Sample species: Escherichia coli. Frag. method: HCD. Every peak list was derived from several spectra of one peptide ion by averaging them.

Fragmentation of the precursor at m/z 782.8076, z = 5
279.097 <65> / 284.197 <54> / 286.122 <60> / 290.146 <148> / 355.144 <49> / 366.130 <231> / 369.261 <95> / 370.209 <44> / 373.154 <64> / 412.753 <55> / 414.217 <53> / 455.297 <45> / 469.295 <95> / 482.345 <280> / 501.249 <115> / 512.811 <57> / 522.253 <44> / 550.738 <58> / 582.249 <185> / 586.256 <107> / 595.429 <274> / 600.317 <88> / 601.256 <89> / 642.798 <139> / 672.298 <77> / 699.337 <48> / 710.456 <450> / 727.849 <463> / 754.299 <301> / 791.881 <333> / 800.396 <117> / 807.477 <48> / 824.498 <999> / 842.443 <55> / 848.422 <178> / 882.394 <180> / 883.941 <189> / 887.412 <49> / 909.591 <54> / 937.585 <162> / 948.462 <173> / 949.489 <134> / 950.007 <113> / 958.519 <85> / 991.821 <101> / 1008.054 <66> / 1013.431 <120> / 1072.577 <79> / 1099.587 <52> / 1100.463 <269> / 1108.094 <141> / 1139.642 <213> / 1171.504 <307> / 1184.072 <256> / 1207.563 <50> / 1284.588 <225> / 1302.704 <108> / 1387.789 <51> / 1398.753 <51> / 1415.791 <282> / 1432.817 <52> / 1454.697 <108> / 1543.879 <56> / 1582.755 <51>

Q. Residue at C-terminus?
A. Arginine (R).

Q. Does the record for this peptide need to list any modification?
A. Nope.

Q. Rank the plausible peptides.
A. RVLLLDNLSDYIKPGMSVEAIQGIIASMKGDYEDR, probability 0.99

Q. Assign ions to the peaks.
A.
mz,ion
290.146,y2
582.249,y4
754.299,y6
882.394,y7
1013.431,y8
1100.463,y9
550.738,y9(2+)
1171.504,y10
586.256,y10(2+)
1284.588,y11
642.798,y11(2+)
699.337,y12(2+)
1454.697,y13
727.849,y13(2+)
1582.755,y14
791.881,y14(2+)
848.422,y15(2+)
883.941,y16(2+)
948.462,y17(2+)
1184.072,y22(2+)
991.821,y27(3+)
369.261,b3
482.345,b4
595.429,b5
710.456,b6
824.498,b7
412.753,b7(2+)
937.585,b8
469.295,b8(2+)
512.811,b9(2+)
1139.642,b10
1302.704,b11
1415.791,b12
1543.879,b13
958.519,b17(2+)
1008.054,b18(2+)
1072.577,b19(2+)
1108.094,b20(2+)
807.477,b7-NH3
1398.753,b12-NH3
950.007,b17-NH3(2+)
1099.587,b20-NH3(2+)
909.591,a8
1387.789,a12
279.097,int. DY
284.197,int. GII
286.122,int. PGM
366.130,int. SDY
370.209,int. AIQG
373.154,int. PGMS
414.217,int. KPGM
601.256,int. PGMSVE

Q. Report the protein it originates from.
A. Pole-localizer protein TmaR (tmaR, P0A8M6), residues 41 to 75.